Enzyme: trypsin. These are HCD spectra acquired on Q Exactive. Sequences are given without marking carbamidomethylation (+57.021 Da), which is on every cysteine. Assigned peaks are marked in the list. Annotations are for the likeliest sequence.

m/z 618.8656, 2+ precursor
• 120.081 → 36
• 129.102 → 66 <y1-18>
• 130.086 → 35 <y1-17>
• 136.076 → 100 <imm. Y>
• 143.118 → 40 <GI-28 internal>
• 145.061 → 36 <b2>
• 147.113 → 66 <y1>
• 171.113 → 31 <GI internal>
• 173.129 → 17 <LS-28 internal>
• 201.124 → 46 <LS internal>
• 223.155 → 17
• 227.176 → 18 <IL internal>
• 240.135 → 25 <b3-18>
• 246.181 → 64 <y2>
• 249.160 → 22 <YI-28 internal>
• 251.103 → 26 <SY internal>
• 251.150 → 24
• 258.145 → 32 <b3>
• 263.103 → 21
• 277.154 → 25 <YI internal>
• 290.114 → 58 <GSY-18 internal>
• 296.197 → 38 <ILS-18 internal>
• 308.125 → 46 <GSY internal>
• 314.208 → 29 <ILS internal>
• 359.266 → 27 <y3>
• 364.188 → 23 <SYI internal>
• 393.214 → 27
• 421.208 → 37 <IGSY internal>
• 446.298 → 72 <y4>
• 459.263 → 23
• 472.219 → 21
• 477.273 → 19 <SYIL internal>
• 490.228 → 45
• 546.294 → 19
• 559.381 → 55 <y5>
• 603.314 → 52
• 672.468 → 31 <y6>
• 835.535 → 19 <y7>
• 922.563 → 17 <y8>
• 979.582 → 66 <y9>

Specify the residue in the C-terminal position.
Lysine (K)

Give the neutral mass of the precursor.
1235.717 Da, the result of (m/z minus 1.00728) times 2.

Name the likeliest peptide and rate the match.
SGIGSYILSIVK (very strong)

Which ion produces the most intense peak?
What appears at m/z 136.076 is imm. Y, namely the immonium ion of tyrosine.

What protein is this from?
Mannosyltransferase, putative (TDE_1544, Q73MG4), residues 15 to 26.

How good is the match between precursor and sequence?
With a calculated m/z of 618.8635, the error comes to +3.3 ppm.

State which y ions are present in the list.
y1, y2, y3, y4, y5, y6, y7, y8 and y9.